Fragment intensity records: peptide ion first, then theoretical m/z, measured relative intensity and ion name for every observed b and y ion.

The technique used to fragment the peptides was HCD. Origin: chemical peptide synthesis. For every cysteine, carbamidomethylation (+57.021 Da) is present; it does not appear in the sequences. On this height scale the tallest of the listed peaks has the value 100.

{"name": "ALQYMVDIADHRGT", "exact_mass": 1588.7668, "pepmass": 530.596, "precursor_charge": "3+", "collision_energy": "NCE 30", "msms": [[120.07,2,"y1"],[185.13,51,"b2"],[235.63,4,"y4²⁺"],[293.14,5,"y5²⁺"],[313.19,23,"b3"],[328.66,10,"y6²⁺"],[333.19,8,"y3"],[385.20,23,"y7²⁺"],[442.71,35,"y8²⁺"],[470.25,63,"y4"],[476.25,4,"b4"],[492.25,55,"y9²⁺"],[557.77,54,"y10²⁺"],[585.27,29,"y5"],[607.29,2,"b5"],[639.30,100,"y11²⁺"],[656.31,59,"y6"],[703.33,45,"y12²⁺"],[759.87,3,"y13²⁺"],[769.40,24,"y7"],[821.39,1,"b7"],[884.42,45,"y8"],[983.49,26,"y9"],[1114.53,13,"y10"],[1277.59,1,"y11"]]}

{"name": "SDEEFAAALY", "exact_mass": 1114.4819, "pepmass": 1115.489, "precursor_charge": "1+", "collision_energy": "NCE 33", "msms": [[182.08,5,"y1"],[203.07,40,"b2"],[295.17,18,"y2"],[332.11,61,"b3"],[461.15,100,"b4"],[608.22,40,"b5"],[679.26,73,"b6"],[750.29,99,"b7"],[821.33,49,"b8"]]}

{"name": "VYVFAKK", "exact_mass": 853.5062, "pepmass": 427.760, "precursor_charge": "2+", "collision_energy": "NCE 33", "msms": [[147.11,20,"y1"],[263.14,60,"b2"],[275.21,37,"y2"],[296.69,1,"y5²⁺"],[346.24,33,"y3"],[362.21,3,"b3"],[378.23,5,"y6²⁺"],[493.31,66,"y4"],[592.38,100,"y5"],[755.45,54,"y6"]]}